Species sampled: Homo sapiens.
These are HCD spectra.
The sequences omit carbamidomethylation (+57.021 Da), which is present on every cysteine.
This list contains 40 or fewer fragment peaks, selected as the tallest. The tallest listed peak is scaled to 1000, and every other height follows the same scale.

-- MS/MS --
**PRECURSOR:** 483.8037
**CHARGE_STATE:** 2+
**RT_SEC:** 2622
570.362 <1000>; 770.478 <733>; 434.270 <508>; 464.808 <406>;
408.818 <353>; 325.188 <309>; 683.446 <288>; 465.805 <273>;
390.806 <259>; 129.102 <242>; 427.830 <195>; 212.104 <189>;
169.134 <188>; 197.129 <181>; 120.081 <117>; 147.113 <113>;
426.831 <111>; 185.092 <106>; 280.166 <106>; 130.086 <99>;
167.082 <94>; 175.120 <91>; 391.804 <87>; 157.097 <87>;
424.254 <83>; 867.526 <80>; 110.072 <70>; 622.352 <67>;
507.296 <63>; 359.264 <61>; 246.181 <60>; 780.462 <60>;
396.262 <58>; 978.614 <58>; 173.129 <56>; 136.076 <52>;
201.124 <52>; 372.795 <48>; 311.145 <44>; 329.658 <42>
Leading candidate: VPSLPNLVK
Certainty: very high, 99%
Mass error: +1.9 ppm
Explained intensity: 65%
Backbone bonds with an ion: 7 of 8
Peak identities: 129.102 = y1-H2O | 130.086 = y1-NH3 | 147.113 = y1 | 157.097 = internal-PS-CO | 167.082 = internal-PS-H2O | 169.134 = a2 | 173.129 = internal-SL-CO | 185.092 = internal-PS | 197.129 = b2 | 201.124 = internal-SL | 212.104 = internal-PN | 246.181 = y2 | 325.188 = internal-LPN | 359.264 = y3 | 424.254 = internal-PNLV | 434.270 = y8++ | 570.362 = y5 | 622.352 = internal-PSLPNL | 683.446 = y6 | 770.478 = y7 | 867.526 = y8